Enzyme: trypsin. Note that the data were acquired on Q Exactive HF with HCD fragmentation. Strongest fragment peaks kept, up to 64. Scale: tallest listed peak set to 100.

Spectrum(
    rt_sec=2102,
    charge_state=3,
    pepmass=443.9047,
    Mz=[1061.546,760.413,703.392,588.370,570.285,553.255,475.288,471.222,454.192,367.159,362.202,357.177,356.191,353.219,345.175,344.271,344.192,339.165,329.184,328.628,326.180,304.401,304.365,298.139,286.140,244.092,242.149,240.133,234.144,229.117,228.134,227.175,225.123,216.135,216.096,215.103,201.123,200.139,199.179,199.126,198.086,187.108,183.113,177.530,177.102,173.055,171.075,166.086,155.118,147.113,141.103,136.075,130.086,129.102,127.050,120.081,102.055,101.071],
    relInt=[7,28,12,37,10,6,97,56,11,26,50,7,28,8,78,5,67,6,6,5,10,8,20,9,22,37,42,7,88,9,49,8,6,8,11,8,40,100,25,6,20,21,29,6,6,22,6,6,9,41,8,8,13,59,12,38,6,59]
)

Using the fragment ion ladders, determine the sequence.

Precursor at m/z 443.9047 and 3+, hence neutral mass 1328.692 Da.

Reading the y ions from the C-terminus, with water plus a proton (19.018) as the start:
y1 147.113: +128.095 = K
y2 234.144: +87.031 = S
y3 362.202: +128.058 = Q
y4 475.288: +113.086 = L/I
y5 588.370: +113.082 = L/I
y6 703.392: +115.022 = D
y7 760.413: +57.021 = G
From the end of the y ladder to the whole peptide (MH+): 569.29 = residues left unassigned

b series (read from the N-terminus; start 1.007, a proton):
b2 228.134: +227.127 = a gap consistent with A + R, or L/I + N, or Q + V
b3 356.191: +128.057 = Q
b4 471.222: +115.031 = D
b5 570.285: +99.063 = V

The steps fix [gap 227.127]QDVGDLLQSK, where a mass stands for residues that they leave open. I and L are not distinguished.

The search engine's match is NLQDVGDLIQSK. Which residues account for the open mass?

227.127 = NL (calculated 227.127)
Its calculated mass is 1328.694 Da, and the precursor gives 1328.692.

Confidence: very strong, 99%
Labelled peaks: Imm-Q 101.07; y1-H2O+ 129.10; y1-NH3+ 130.09; y1+ 147.11; GD internal 173.06; DV-CO internal 187.11; QS-H2O internal 198.09; LI-CO internal 199.18; a2+ 200.14; DL-CO internal 201.12; DV internal 215.10; QS internal 216.10; y2-H2O+ 216.14; LI internal 227.18; b2+ 228.13; DL internal 229.12; y2+ 234.14; LQ internal 242.15; QD internal 244.09; GDL internal 286.14; b3-NH3+ 339.17; y3-H2O+ 344.19; y3-NH3+ 345.18; b3+ 356.19; LQD internal 357.18; y3+ 362.20; b4-NH3+ 454.19; b4+ 471.22; y4+ 475.29; b5-NH3+ 553.26; b5+ 570.29; y5+ 588.37; y6+ 703.39; y7+ 760.41